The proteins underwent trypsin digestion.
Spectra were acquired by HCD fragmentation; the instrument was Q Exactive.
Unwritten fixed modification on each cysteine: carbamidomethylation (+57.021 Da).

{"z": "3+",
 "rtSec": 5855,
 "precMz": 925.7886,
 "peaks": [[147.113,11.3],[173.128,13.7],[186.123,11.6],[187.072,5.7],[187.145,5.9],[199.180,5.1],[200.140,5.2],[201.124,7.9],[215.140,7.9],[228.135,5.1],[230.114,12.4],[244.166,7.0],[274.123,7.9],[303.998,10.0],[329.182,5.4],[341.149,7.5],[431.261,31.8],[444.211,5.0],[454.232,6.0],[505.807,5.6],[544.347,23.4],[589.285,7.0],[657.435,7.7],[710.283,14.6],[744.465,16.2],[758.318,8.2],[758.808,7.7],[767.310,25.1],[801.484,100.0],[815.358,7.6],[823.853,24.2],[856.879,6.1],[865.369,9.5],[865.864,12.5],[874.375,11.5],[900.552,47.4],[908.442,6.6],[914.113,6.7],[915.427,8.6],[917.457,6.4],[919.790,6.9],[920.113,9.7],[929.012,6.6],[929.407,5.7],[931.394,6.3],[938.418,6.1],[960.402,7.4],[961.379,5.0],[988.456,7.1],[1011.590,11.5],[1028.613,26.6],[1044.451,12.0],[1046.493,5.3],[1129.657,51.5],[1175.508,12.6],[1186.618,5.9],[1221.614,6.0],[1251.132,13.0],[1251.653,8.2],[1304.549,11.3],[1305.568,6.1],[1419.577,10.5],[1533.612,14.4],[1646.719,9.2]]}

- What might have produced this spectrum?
  - ITNDAREDEMEDNLTQVGSILGNLK (very strong)

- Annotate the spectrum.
  y1 (147.113), int SI-CO (173.128), int DA (187.072), a2 (187.145), int NL-CO (200.140), int SI (201.124), b2 (215.140), int NL (228.135), int TQ (230.114), b3 (329.182), y4 (431.261), b4 (444.211), y10-H2O²⁺ (505.807), y5 (544.347), y6 (657.435), b12²⁺ (710.283), y7 (744.465), b13-H2O²⁺ (758.318), b13-NH3²⁺ (758.808), b13²⁺ (767.310), y8 (801.484), b14²⁺ (823.853), b15-H2O²⁺ (865.369), b15-NH3²⁺ (865.864), b15²⁺ (874.375), y9 (900.552), b8 (915.427), parent-H2O³⁺ (919.790), parent-NH3³⁺ (920.113), b16-H2O²⁺ (929.407), b16²⁺ (938.418), y10-NH3 (1011.590), y10 (1028.613), b9 (1044.451), y11 (1129.657), b10 (1175.508), b11 (1304.549), b12 (1419.577), b13 (1533.612), b14 (1646.719)

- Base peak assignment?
  The m/z 801.484 peak is y8, meaning the last 8 residues (GSILGNLK), charge 1+.

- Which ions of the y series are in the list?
  y1, y4, y5, y6, y7, y8, y9, y10 and y11.

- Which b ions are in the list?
  b2, b3, b4, b8, b9, b10, b11, b12, b13, b14, b15 and b16.

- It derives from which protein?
  Synaptosomal-associated protein (SNAP23, A0ABZ3NNG4), residues 154 to 178.